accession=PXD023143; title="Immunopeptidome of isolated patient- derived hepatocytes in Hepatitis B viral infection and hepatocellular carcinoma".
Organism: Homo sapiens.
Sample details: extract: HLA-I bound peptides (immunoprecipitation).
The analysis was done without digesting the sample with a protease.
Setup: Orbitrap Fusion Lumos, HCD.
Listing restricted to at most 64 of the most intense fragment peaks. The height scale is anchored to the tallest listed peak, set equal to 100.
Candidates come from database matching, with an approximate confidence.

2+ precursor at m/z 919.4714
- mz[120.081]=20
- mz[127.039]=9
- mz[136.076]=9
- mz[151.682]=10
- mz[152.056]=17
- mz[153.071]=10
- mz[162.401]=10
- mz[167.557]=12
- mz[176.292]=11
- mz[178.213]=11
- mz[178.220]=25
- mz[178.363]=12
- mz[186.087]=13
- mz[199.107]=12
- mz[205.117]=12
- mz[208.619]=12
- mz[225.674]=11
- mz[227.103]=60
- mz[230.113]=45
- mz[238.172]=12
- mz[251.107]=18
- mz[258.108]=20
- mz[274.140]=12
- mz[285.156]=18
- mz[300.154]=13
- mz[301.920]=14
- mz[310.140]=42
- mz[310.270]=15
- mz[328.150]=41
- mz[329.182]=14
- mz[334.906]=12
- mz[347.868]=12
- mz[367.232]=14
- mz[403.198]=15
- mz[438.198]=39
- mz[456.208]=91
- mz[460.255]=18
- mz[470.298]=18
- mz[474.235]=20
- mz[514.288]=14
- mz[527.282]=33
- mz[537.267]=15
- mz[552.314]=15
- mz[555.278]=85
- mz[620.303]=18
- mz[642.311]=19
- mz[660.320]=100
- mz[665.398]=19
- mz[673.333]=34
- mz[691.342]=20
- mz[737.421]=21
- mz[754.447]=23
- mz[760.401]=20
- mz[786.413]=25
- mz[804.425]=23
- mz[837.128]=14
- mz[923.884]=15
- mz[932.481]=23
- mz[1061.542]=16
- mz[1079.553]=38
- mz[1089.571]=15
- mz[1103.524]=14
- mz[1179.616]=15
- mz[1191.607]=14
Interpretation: TATFAQALQFVPETQVS (prob. 0.99)
Mods: none
Matched intensity: 48%
Backbone bonds with an ion: 8 of 16
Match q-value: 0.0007
Protein: Cytochrome b-c1 complex subunit 1, mitochondrial (UQCRC1, P31930)
Protein positions: 35-51
Protein's organism: Homo sapiens
Precursor neutral mass: 1836.928 Da
Order not shown by the fragments: T1-T3, F4-Q6, P12-Q15, V16-S17
Peak labels: 660.320 y6, 456.208 internal PETQ, 555.278 internal PETQV, 310.140 internal PET-H2O, 328.150 internal PET, 1079.553 b10, 673.333 b7-H2O, 786.413 b8-H2O, 804.425 b8, 932.481 b9, 474.235 b5-H2O, 120.081 F immonium, 691.342 b7, 642.311 y6-H2O, 620.303 b6, 460.255 internal ALQF, 1061.542 b10-H2O, 403.198 b4-H2O, 329.182 internal TQV, 205.117 y2, 274.140 b3